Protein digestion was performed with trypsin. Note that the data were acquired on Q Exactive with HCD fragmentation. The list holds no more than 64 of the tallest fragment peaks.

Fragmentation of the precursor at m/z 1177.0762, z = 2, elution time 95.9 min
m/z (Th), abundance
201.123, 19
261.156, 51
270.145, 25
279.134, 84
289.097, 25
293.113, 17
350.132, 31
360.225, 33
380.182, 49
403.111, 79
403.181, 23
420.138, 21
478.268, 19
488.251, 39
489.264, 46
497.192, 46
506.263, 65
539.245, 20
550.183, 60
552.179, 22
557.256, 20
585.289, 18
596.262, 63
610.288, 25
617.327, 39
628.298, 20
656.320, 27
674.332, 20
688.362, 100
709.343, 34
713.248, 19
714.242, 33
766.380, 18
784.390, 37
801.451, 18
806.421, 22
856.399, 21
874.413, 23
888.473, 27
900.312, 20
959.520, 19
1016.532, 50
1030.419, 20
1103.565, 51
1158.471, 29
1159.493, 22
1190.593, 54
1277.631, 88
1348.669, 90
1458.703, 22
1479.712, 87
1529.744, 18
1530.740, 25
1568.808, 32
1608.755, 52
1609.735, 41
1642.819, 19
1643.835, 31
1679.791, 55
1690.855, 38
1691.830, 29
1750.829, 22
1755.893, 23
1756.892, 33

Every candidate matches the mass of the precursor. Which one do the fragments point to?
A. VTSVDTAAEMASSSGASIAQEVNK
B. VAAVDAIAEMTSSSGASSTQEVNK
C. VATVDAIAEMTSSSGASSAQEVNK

The answer is A. Matched b and y ions per candidate: 20 for A, 4 for B and 5 for C.

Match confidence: 90%
Annotation:
* 201.123 = b2
* 261.156 = y2
* 270.145 = b3-18
* 360.225 = y3
* 403.181 = internal-TSVD
* 489.264 = y4
* 585.289 = b6-18
* 617.327 = y5
* 656.320 = b7-18
* 674.332 = b7
* 688.362 = y6
* 801.451 = y7
* 856.399 = b9-18
* 874.413 = b9
* 888.473 = y8
* 959.520 = y9
* 1016.532 = y10
* 1103.565 = y11
* 1190.593 = y12
* 1277.631 = y13
* 1348.669 = y14
* 1479.712 = y15
* 1608.755 = y16
* 1679.791 = y17
* 1750.829 = y18